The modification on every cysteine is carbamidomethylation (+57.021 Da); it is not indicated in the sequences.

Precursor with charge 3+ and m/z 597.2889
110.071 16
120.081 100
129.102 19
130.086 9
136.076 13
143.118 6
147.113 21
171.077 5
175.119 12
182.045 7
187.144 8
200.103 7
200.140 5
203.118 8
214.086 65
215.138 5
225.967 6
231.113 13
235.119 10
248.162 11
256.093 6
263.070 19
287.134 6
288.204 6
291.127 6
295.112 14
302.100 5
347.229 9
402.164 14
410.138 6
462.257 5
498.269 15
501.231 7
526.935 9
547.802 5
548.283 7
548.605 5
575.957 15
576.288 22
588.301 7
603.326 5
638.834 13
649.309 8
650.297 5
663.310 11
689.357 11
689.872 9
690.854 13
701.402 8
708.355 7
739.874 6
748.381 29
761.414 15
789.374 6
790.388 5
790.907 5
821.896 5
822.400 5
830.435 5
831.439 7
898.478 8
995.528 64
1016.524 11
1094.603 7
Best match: FM(ox)DSAQVPHWLDVTK - 99%
Modified residues: oxidation on M2; Formula: C81H120N20O24S; Calculated monoisotopic mass: 1788.8505 Da; Precursor mass error: -3.1 ppm; Bonds covered: 11 of 14; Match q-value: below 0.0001; Order taken from the database: S4-Q6, W10-L11
Peak annotations: 147.113 is y1; 248.162 is y2; 347.229 is y3; 462.257 is y4; 761.414 is y6; 898.478 is y7; 995.528 is y8; 498.269 is y8(2+); 1094.603 is y9; 547.802 is y9(2+); 748.381 is y13(2+); 821.896 is y14(2+); 295.112 is b2; 410.138 is b3; 129.102 is y1-18; 130.086 is y1-17; 603.326 is y10-17(2+); 638.834 is y11-17(2+); 739.874 is y13-17(2+); 231.113 is b2-64; 575.957 is precursor-64(3+); 200.103 is internal AQ; 235.119 is internal PH; 263.070 is internal M(ox)D; 287.134 is internal SAQ; 402.164 is internal DSAQ; 649.309 is internal PHWLD; 110.071 is imm. H; 120.081 is imm. F; 576.288 is precursor-64(3+) M+1; 822.400 is y14(2+) M+1

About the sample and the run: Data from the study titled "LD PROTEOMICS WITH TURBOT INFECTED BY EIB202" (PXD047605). Sample: Scophthalmus maximus. Sample conditions: material: liver lipid droplets; time: 48 hours post-injection; treatment: PBS injection (control). Digestion: trypsin. The fragmentation method was HCD, and the measurements were made on Q Exactive HF.